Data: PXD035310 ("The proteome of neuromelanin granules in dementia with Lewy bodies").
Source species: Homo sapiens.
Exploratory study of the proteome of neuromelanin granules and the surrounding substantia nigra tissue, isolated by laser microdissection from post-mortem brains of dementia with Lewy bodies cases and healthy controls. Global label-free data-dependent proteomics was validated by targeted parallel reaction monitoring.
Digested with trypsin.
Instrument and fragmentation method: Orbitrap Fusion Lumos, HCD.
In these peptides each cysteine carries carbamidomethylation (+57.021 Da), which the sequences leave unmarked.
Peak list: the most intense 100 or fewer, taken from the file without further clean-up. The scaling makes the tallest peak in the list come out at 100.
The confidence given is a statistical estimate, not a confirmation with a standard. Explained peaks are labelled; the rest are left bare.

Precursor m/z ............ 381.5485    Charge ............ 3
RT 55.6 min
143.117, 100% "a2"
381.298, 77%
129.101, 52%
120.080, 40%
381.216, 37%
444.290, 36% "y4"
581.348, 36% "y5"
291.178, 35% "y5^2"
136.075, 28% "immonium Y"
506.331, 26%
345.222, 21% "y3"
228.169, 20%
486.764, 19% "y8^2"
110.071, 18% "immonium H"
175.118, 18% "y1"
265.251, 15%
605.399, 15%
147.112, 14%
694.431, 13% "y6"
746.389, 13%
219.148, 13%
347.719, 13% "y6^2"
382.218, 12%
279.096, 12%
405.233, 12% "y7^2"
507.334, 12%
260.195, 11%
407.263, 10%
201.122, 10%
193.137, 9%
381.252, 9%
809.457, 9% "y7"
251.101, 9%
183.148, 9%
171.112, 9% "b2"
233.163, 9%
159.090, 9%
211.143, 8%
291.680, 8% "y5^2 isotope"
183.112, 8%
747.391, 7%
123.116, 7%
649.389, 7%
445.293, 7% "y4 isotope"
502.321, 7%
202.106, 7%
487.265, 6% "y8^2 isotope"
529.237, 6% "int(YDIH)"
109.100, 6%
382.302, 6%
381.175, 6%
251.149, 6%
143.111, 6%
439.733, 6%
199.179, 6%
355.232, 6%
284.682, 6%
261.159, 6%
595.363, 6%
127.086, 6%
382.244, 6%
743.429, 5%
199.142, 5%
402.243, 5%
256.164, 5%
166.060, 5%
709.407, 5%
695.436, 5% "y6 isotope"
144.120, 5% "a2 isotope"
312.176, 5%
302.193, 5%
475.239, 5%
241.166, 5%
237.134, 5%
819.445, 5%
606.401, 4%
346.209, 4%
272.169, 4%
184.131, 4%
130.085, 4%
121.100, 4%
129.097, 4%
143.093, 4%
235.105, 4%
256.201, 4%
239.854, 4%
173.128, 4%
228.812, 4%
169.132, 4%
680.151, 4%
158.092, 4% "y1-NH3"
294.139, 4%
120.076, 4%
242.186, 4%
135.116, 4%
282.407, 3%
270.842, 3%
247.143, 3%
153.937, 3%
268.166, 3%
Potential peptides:
#1 GIYDIHVGLR [almost certain]
Molecular formula: C52H83N15O14 | Precursor error: -0.6 ppm | Intensity explained: 36% | Bonds covered: 7 of 9 | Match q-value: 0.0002 | Protein match: H(+)/Cl(-) exchange transporter 6 (CLCN6, P51797) | Precursor neutral mass: 1141.624 Da | Order not shown by the fragments: G1-I2, G8-L9